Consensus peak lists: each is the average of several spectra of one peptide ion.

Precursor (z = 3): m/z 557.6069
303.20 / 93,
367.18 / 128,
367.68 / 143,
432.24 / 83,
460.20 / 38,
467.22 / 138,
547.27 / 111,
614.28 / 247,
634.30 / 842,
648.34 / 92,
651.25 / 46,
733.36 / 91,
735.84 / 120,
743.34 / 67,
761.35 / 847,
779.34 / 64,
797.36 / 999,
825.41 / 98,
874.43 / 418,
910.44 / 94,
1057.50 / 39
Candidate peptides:
- SLEHFFIYSDEGVK, almost certain, 99%
Mods: none
Molecular formula: C78H111N17O24
Calculated monoisotopic mass: 1669.7988 Da
Residues whose order the peaks leave open: S1-L2, E3-H4, G12-K14
What each peak is: 797.36 y7+; 761.35 b6+; 634.30 y6+; 874.43 b7+; 614.28 b5+; 467.22 b4+; 735.84 y12++; 547.27 y5+; 910.44 y8+; 303.20 y3+; 733.36 a6+; 432.24 y4+; 743.34 b6-H2O+; 779.34 y7-H2O+; 1057.50 y9+

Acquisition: Organism: Zea mays. The fragmentation method was CID.